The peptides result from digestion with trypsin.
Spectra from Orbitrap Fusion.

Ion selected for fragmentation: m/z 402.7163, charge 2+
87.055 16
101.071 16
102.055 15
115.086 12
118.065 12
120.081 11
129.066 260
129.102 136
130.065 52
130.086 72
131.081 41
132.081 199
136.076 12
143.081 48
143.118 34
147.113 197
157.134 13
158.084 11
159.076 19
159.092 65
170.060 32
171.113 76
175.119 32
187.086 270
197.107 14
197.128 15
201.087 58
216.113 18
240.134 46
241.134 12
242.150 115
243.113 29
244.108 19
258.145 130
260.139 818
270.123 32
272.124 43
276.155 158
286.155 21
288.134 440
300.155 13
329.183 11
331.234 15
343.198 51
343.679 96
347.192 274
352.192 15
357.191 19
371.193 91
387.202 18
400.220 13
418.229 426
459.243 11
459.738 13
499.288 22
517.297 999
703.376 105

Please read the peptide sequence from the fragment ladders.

Precursor m/z 402.7163 at 2+ works out to 803.418 Da neutral mass.

y ladder, read from the C-terminal end, beginning with water plus a proton (19.018):
y1 147.113: +128.095 = K
y2 276.155: +129.042 = E
y3 347.192: +71.037 = A
y4 418.229: +71.037 = A
y5 517.297: +99.068 = V
y6 703.376: +186.079 = W
Interval from the last y ion to the full peptide (MH+): 101.05 = T

b series | from N-terminus | start H+ (1.007):
b2 288.134: +287.127 = perhaps M + R, or T + W (order unknown)
b3 387.202: +99.068 = V

The matched peptide is TWVAAEK, calculated mass 803.418 Da.

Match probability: 0.99
Explained peaks:
E immonium 102.055
AA-CO internal 115.086
y1-H2O+ 129.102
y1-NH3+ 130.086
AA internal 143.081
VA-CO internal 143.118
y1+ 147.113
W immonium 159.092
VA internal 171.113
AE internal 201.087
VAA internal 242.150
y2-H2O+ 258.145
a2+ 260.139
b2-H2O+ 270.123
AAE internal 272.124
y2+ 276.155
WV internal 286.155
b2+ 288.134
y3-H2O+ 329.183
y6-NH3++ 343.679
y3+ 347.192
y6++ 352.192
WVA internal 357.191
VAAE internal 371.193
b3+ 387.202
y4-H2O+ 400.220
y4+ 418.229
y5-H2O+ 499.288
y5+ 517.297
y6+ 703.376